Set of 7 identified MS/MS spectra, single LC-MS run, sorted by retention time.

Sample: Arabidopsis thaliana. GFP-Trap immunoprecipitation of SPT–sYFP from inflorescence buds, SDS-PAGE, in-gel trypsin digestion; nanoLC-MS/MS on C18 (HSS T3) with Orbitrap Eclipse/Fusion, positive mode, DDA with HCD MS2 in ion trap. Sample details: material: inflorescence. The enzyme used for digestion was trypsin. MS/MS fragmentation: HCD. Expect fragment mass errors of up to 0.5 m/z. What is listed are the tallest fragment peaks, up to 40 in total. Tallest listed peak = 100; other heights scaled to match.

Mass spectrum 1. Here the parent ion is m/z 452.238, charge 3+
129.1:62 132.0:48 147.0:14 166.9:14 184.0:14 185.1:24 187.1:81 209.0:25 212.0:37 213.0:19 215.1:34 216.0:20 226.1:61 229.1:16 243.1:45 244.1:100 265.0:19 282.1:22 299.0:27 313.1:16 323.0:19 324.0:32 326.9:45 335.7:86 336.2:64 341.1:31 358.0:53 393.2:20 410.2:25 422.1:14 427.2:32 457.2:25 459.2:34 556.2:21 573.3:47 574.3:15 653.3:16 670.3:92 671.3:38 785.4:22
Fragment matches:
| m/z | ion |
|---|---|
| 147.0 | y1 |
| 244.1 | y2 |
| 459.2 | y4 |
| 573.3 | y5 |
| 670.3 | y6 |
| 335.7 | y6++ |
| 785.4 | y7 |
| 393.2 | y7++ |
| 243.1 | b2 |
| 358.0 | b3 |
| 457.2 | b4 |
| 129.1 | y1-H2O |
| 653.3 | y6-NH3 |
| 341.1 | b3-NH3 |
| 215.1 | a2 |
| 226.1 | y2-H2O or b2-NH3 |
| 556.2 | b10++ or y5-NH3 |
| 574.3 | y5 isotope |
| 671.3 | y6 isotope |
Candidates:
- NQDVLDPNSKPK	99%

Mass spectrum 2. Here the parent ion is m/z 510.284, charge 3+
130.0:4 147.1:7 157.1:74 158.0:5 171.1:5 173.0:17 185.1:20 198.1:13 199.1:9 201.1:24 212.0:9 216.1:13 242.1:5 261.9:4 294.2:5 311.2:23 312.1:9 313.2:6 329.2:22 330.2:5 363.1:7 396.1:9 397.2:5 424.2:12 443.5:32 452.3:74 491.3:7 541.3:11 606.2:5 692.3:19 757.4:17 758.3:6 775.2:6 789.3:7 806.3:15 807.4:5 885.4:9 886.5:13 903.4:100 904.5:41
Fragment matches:
| m/z | ion |
|---|---|
| 147.1 | y1 |
| 363.1 | y3 |
| 491.3 | y4 |
| 692.3 | y6 |
| 806.3 | y7 |
| 903.4 | y8 |
| 452.3 | y8++ |
| 185.1 | b2 |
| 130.0 | y1-NH3 |
| 789.3 | y7-NH3 |
| 885.4 | y8-H2O |
| 157.1 | a2 |
| 807.4 | y7 isotope |
| 904.5 | y8 isotope |
Candidates:
- ALQSLIPNSNKTDK	99%

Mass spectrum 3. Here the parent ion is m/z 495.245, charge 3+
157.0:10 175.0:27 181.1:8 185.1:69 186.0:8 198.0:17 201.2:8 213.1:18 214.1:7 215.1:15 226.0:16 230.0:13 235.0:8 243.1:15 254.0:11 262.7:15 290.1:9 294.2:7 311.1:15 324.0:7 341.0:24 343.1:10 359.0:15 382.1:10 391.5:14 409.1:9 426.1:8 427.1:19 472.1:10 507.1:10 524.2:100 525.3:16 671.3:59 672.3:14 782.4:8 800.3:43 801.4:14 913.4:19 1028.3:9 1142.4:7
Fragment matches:
| m/z | ion |
|---|---|
| 175.0 | y1 |
| 290.1 | y2 |
| 427.1 | y3 |
| 524.2 | y4 |
| 262.7 | y4++ |
| 671.3 | y5 |
| 800.3 | y6 |
| 913.4 | y7 |
| 1028.3 | y8 |
| 1142.4 | y9 |
| 213.1 | b2 |
| 157.0 | y1-H2O |
| 409.1 | y3-H2O |
| 507.1 | y4-NH3 |
| 782.4 | y6-H2O |
| 324.0 | b3-H2O |
| 185.1 | a2 |
| 525.3 | y4 isotope |
| 672.3 | y5 isotope |
| 801.4 | y6 isotope |
Candidates:
- VLENDLEFPHDR	99%

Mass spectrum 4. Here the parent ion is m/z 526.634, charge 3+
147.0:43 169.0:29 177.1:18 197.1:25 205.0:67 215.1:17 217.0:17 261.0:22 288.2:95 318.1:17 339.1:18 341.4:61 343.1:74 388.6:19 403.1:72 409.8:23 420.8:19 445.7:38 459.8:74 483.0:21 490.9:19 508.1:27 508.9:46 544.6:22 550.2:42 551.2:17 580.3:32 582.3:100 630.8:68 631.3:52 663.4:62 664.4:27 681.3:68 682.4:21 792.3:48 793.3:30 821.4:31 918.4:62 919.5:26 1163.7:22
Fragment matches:
| m/z | ion |
|---|---|
| 147.0 | y1 |
| 343.1 | y3 |
| 681.3 | y7 |
| 341.4 | y7++ |
| 409.8 | y8++ |
| 1163.7 | y11 |
| 582.3 | y11++ |
| 388.6 | y11+++ |
| 630.8 | y12++ |
| 420.8 | y12+++ |
| 205.0 | b2 |
| 318.1 | b3 |
| 177.1 | a2 |
| 682.4 | y7 isotope |
Candidates:
- FGLPPFTHPAGLPVK	99%

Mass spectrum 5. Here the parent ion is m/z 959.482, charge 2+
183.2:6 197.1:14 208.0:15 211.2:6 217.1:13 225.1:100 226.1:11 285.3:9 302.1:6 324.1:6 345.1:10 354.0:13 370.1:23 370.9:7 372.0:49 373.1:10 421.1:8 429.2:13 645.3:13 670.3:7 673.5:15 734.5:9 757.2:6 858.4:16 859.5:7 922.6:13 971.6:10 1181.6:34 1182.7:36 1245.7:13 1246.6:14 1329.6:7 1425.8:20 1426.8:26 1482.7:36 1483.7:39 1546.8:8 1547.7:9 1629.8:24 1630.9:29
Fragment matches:
| m/z | ion |
|---|---|
| 734.5 | y6 |
| 922.6 | y8 |
| 1245.7 | y11 |
| 1546.8 | y14 |
| 225.1 | b2 |
| 372.0 | b3 |
| 429.2 | b4 |
| 673.5 | b6 |
| 354.0 | b3-H2O |
| 197.1 | a2 |
| 645.3 | a6 |
| 373.1 | b3 isotope |
| 1547.7 | y14 isotope |
Candidates:
- SHFGPFPLLTSPVEM(ox)SR	90%

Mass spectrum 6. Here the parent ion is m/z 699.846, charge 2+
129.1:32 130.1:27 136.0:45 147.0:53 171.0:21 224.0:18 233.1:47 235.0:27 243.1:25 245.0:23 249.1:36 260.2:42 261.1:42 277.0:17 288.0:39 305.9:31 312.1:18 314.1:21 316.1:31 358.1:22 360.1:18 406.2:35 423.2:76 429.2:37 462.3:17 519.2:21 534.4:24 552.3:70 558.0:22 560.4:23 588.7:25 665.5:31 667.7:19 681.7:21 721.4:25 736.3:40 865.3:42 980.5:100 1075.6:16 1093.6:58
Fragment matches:
| m/z | ion |
|---|---|
| 147.0 | y1 |
| 260.2 | y2 |
| 423.2 | y3 |
| 552.3 | y4 |
| 665.5 | y5 |
| 736.3 | y6 |
| 865.3 | y7 |
| 980.5 | y8 |
| 1093.6 | y9 |
| 305.9 | b3 |
| 129.1 | y1-H2O |
| 243.1 | y2-NH3 |
| 1075.6 | y9-H2O |
| 288.0 | b3-H2O |
| 534.4 | b5 or y4-H2O |
| 136.0 | imm(Y) |
Candidates:
- ASM(ox)LDEAIEYLK	99%

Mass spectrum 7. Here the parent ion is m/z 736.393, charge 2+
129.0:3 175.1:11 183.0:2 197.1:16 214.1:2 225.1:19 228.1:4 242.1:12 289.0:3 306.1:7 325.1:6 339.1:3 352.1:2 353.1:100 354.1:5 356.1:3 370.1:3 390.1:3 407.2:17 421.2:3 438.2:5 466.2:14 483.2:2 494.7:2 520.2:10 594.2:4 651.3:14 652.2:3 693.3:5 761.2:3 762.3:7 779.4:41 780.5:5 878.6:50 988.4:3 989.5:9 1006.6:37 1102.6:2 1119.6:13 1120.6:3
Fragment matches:
| m/z | ion |
|---|---|
| 175.1 | y1 |
| 306.1 | y2 |
| 407.2 | y3 |
| 520.2 | y4 |
| 651.3 | y5 |
| 779.4 | y6 |
| 878.6 | y7 |
| 1006.6 | y8 |
| 1119.6 | y9 |
| 225.1 | b2 |
| 353.1 | b3 |
| 466.2 | b4 |
| 594.2 | b5 |
| 693.3 | b6 |
| 289.0 | y2-NH3 |
| 762.3 | y6-NH3 |
| 988.4 | y8-H2O |
| 989.5 | y8-NH3 |
| 494.7 | y8-H2O++ |
| 1102.6 | y9-NH3 |
| 197.1 | a2 |
| 325.1 | a3 |
| 438.2 | a4 |
| 354.1 | b3 isotope |
| 652.2 | y5 isotope |
| 780.5 | y6 isotope |
| 1120.6 | y9 isotope |
Candidates:
- (pyro)-QLQLQVQMLTMR	99%